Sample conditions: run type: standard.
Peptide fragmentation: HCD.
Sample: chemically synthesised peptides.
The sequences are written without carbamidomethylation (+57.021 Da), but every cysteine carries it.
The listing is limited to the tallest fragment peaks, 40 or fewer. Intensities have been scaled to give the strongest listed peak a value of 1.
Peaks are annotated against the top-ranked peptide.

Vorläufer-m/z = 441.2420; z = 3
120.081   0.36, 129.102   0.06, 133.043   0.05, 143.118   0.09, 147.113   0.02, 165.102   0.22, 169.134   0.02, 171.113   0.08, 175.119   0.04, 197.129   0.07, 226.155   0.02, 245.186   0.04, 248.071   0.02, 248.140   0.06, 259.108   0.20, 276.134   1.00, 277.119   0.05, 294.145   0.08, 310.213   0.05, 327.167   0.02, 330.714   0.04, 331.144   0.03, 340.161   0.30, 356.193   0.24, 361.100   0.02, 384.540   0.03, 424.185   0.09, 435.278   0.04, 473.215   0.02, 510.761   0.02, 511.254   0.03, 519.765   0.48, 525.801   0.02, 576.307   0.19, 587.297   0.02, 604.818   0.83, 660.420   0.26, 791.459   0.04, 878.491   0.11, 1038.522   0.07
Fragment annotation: y1 +R (175.119); y5 (660.420); y5^2 (330.714); y6 +M (791.459); y7 +S (878.491); y8 +C (1038.522); y8^2 (519.765); y9^2 +I (576.307); y9^3 (384.540); y10^2 +G (604.818); b2 +LG (171.113); y8-H2O^2 (510.761); y8-NH3^2 (511.254); a2 (143.118); int. PK (226.155); int. CS (248.071); int. GIC (331.144); immonium F (120.081); immonium C(cam) (133.043)
Rank 1: LGICSMPKFIR, probability 99%
PTMs: only the fixed ones; Formula: C59H100N16O14S2; Matched intensity: 51%; Bonds covered: 7 of 10; Precursor neutral mass: 1320.704 Da